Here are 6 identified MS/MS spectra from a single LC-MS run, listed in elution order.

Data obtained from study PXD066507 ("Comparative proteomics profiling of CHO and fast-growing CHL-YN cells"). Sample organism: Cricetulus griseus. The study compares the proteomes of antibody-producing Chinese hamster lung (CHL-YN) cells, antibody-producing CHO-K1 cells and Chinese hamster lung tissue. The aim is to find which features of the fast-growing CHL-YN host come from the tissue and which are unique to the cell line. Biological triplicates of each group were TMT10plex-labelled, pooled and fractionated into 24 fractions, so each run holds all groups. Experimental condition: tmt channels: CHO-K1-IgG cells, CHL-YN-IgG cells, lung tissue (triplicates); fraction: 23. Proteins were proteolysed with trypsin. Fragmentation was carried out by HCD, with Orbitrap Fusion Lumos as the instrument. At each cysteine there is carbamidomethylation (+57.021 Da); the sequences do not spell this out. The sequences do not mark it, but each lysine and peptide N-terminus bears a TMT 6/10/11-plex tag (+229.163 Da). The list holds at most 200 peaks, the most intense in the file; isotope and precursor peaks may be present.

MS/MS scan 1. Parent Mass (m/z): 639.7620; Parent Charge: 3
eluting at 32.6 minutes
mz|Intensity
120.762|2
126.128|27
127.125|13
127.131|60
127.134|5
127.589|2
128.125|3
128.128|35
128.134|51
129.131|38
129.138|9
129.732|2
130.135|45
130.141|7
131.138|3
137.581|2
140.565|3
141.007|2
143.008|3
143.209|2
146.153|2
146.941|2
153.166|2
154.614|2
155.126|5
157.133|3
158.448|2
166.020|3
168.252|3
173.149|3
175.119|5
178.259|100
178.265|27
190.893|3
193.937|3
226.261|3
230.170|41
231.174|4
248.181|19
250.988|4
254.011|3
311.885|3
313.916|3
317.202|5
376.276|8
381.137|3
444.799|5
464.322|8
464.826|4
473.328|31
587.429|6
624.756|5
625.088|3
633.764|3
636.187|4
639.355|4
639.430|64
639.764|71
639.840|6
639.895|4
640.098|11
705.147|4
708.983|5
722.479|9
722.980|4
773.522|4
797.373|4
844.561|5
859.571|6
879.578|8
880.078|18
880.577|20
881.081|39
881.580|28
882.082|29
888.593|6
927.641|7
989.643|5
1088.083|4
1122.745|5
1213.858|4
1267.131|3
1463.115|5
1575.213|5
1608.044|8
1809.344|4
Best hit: KTVTTPKPK at M+1, probability 98%
Bonds covered: 5 of 8 | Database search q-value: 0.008 | Stretches of unproven order: T2-T4, P6-K7
Marked peaks: 376.276 y1, 473.328 y2, 927.641 y4, 464.322 y4 2+, 587.429 b1, 888.593 b4, 444.799 b4 2+, 989.643 b5, 722.479 b7 2+, 639.430 parent 3+, 230.170 cleaved tag, 126.128 reporter ion, 127.125 reporter ion, 127.131 reporter ion, 127.134 reporter ion, 128.125 reporter ion, 128.128 reporter ion, 128.134 reporter ion, 129.131 reporter ion, 129.138 reporter ion, 130.135 reporter ion, 130.141 reporter ion, 131.138 reporter ion, 231.174 cleaved tag iso1, 464.826 y4 2+ iso1, 639.764 parent 3+ iso1, 640.098 parent 3+ iso2, 722.980 b7 2+ iso1

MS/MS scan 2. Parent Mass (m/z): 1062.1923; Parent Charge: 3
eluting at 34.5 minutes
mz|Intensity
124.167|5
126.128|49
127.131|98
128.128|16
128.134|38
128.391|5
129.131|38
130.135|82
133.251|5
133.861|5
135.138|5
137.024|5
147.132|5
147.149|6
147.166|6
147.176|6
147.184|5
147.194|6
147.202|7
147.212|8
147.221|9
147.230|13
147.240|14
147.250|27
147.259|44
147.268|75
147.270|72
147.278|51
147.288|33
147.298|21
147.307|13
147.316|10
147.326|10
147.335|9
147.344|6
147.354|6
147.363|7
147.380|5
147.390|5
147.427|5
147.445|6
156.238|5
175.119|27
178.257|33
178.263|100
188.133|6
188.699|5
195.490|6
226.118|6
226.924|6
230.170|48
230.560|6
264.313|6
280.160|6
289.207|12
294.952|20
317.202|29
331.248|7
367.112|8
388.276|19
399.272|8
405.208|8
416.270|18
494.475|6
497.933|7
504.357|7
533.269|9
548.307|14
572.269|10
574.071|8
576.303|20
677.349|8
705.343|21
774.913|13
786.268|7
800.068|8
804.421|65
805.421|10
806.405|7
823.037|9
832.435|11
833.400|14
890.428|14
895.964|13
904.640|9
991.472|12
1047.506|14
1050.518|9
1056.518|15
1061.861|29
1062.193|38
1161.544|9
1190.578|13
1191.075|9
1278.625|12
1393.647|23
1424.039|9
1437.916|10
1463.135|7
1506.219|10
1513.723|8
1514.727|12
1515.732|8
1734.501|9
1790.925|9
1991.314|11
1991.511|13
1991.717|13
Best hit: SVCEQGTSTVDQNSGKQDATVQTER at M+1, probability 99%
Bonds covered: 15 of 24 | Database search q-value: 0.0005 | Stretches of unproven order: S8-V10, Q12-N13, S14-K16, Q17-D18, A19-V21, T23-E24
Marked peaks: 175.119 y1, 405.208 y3, 533.269 y4, 804.421 y7, 1047.506 y9, 774.913 y12 2+, 1790.925 y14, 895.964 y14 2+, 317.202 b1, 416.270 b2, 576.303 b3, 705.343 b4, 833.400 b5, 890.428 b6, 991.472 b7, 1278.625 b10, 1393.647 b11, 1190.578 b18 2+, 1161.544 b9-H2O, 289.207 a1, 388.276 a2, 548.307 a3, 677.349 a4, 1061.861 parent 3+, 230.170 cleaved tag, 126.128 reporter ion, 127.131 reporter ion, 128.128 reporter ion, 128.134 reporter ion, 129.131 reporter ion, 130.135 reporter ion, 805.421 y7 iso1, 1062.193 parent 3+ iso1, 1191.075 b18 2+ iso1

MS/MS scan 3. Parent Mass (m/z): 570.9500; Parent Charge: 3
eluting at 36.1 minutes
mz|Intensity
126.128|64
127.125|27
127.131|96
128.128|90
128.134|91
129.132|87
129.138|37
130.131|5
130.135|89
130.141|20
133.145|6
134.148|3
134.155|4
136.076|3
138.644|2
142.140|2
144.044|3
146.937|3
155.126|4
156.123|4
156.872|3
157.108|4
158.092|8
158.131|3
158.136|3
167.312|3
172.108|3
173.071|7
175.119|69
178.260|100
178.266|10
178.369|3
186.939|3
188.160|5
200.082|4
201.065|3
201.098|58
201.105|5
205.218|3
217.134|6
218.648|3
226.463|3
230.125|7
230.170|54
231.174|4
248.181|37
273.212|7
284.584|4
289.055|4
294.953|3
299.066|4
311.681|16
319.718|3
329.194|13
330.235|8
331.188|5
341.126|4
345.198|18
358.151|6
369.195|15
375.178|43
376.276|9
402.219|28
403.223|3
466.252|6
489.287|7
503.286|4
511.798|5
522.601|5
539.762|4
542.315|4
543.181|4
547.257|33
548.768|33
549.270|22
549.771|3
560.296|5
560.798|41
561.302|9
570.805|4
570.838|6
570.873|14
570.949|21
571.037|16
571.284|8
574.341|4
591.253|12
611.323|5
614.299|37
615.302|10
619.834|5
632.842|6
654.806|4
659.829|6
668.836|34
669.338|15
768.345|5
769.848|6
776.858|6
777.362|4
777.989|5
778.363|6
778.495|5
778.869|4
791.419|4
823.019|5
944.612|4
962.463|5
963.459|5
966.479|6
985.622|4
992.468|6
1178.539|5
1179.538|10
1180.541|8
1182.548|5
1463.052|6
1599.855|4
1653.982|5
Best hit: GDPDPFDDRHPGR at M+1, probability 90%
Bonds covered: 7 of 12 | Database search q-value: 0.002 | Stretches of unproven order: G1-D2, P3-D4, P5-D7, P11-G12
Marked peaks: 175.119 y1, 329.194 y3, 466.252 y4, 311.681 y5 2+, 369.195 y6 2+, 548.768 y9 2+, 654.806 y11 2+, 402.219 b2, 614.299 b4, 157.108 y1-H2O, 158.092 y1-NH3, 539.762 y9-H2O 2+, 768.345 int PFDDRH, 230.170 cleaved tag, 126.128 reporter ion, 127.125 reporter ion, 127.131 reporter ion, 128.128 reporter ion, 128.134 reporter ion, 129.132 reporter ion, 129.138 reporter ion, 130.131 reporter ion, 130.135 reporter ion, 130.141 reporter ion, 231.174 cleaved tag iso1, 403.223 b2 iso1, 549.270 y9 2+ iso1, 549.771 y9 2+ iso2, 615.302 b4 iso1

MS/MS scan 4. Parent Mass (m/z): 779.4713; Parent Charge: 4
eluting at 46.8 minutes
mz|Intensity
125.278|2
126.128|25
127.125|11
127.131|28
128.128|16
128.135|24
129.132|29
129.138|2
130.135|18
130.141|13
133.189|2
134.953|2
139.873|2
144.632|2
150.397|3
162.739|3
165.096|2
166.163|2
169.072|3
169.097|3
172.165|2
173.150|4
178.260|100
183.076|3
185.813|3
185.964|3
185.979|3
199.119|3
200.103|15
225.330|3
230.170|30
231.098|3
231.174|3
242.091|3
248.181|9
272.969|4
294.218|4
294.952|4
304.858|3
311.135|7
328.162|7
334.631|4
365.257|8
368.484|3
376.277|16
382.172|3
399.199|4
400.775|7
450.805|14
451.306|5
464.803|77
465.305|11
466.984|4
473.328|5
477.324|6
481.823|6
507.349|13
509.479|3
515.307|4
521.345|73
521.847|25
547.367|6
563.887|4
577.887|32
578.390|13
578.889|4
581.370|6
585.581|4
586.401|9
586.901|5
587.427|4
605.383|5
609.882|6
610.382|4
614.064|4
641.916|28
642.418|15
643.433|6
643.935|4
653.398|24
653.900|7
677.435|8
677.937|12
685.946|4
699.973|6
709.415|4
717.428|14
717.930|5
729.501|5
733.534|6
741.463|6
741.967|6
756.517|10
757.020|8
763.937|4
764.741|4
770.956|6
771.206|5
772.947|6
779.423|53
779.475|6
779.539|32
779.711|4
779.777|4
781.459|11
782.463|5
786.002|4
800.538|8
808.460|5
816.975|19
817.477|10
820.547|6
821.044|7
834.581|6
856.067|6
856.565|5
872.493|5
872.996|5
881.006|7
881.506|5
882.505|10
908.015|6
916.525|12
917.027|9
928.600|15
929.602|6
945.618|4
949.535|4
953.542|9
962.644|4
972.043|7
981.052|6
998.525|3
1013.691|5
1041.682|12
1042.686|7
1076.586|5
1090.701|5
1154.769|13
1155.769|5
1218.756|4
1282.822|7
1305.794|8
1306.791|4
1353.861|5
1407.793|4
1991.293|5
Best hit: KAAAQLLQAQAQQSGAQQTKK at M+1, probability 99%
Bonds covered: 19 of 20 | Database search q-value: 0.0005 | Stretches of unproven order: none
Marked peaks: 376.277 y1, 733.534 y2, 834.581 y3, 962.644 y4, 481.823 y4 2+, 1090.701 y5, 581.370 y6 2+, 1218.756 y7, 609.882 y7 2+, 1305.794 y8, 653.398 y8 2+, 717.428 y9 2+, 781.459 y10 2+, 816.975 y11 2+, 881.006 y12 2+, 916.525 y13 2+, 587.427 b1, 294.218 b1 2+, 729.501 b3, 365.257 b3 2+, 800.538 b4, 400.775 b4 2+, 928.600 b5, 464.803 b5 2+, 1041.682 b6, 521.345 b6 2+, 1154.769 b7, 577.887 b7 2+, 1282.822 b8, 641.916 b8 2+, 1353.861 b9, 677.435 b9 2+, 741.463 b10 2+, 945.618 y4-NH3, 772.947 y10-NH3 2+, 808.460 y11-NH3 2+, 872.493 y12-NH3 2+, 908.015 y13-NH3 2+, 972.043 y14-NH3 2+, 1013.691 a6, 200.103 int AQ, 328.162 int QAQ, 399.199 int QAQA, 230.170 cleaved tag, 126.128 reporter ion, 127.125 reporter ion, 127.131 reporter ion, 128.128 reporter ion, 128.135 reporter ion, 129.132 reporter ion, 129.138 reporter ion, 130.135 reporter ion, 130.141 reporter ion, 231.174 cleaved tag iso1, 465.305 b5 2+ iso1, 521.847 b6 2+ iso1, 578.390 b7 2+ iso1, 578.889 b7 2+ iso2, 610.382 y7 2+ iso1, 642.418 b8 2+ iso1, 653.900 y8 2+ iso1, 677.937 b9 2+ iso1, 717.930 y9 2+ iso1, 741.967 b10 2+ iso1, 817.477 y11 2+ iso1, 872.996 y12-NH3 2+ iso1, 881.506 y12 2+ iso1, 917.027 y13 2+ iso1, 929.602 b5 iso1, 1042.686 b6 iso1, 1155.769 b7 iso1, 1306.791 y8 iso1

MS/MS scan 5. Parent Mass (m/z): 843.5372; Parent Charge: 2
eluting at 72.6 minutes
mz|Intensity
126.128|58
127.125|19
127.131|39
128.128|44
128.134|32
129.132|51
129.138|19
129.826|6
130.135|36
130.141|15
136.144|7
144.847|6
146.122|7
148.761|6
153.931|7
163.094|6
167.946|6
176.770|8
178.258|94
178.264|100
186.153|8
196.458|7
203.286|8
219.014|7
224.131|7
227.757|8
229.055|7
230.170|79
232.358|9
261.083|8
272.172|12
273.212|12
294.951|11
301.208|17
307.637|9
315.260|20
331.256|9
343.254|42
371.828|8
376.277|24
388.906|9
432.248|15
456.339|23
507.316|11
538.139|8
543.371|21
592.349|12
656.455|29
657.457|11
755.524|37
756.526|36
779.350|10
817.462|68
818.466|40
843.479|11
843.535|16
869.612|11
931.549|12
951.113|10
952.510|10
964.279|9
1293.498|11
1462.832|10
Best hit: ILSLVIPQSEK at M+1, probability 99%
Bonds covered: 8 of 10 | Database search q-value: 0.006 | Stretches of unproven order: P7-Q8, S9-E10
Marked peaks: 376.277 y1, 592.349 y3, 817.462 y5, 343.254 b1, 456.339 b2, 543.371 b3, 656.455 b4, 755.524 b5, 315.260 a1, 230.170 cleaved tag, 126.128 reporter ion, 127.125 reporter ion, 127.131 reporter ion, 128.128 reporter ion, 128.134 reporter ion, 129.132 reporter ion, 129.138 reporter ion, 130.135 reporter ion, 130.141 reporter ion, 657.457 b4 iso1, 756.526 b5 iso1, 818.466 y5 iso1

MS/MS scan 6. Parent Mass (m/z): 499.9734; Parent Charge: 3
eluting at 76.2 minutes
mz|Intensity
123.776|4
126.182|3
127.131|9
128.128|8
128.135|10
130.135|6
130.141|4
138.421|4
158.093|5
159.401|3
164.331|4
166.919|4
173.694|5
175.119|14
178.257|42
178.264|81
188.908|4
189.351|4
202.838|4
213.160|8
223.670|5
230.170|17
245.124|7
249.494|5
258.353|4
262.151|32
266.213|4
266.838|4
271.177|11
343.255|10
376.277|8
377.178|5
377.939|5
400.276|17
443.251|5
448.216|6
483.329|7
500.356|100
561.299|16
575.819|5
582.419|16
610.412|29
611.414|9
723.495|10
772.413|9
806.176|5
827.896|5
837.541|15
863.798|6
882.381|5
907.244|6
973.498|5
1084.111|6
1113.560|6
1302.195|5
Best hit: LGPLLNVLADSR at M+1, probability 99%
Bonds covered: 10 of 11 | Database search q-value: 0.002 | Stretches of unproven order: P3-L4
Marked peaks: 175.119 y1, 262.151 y2, 377.178 y3, 448.216 y4, 561.299 y5, 343.255 b1, 400.276 b2, 610.412 b4, 723.495 b5, 837.541 b6, 158.093 y1-NH3, 245.124 y2-NH3, 582.419 a4, 230.170 cleaved tag, 127.131 reporter ion, 128.128 reporter ion, 128.135 reporter ion, 130.135 reporter ion, 130.141 reporter ion, 611.414 b4 iso1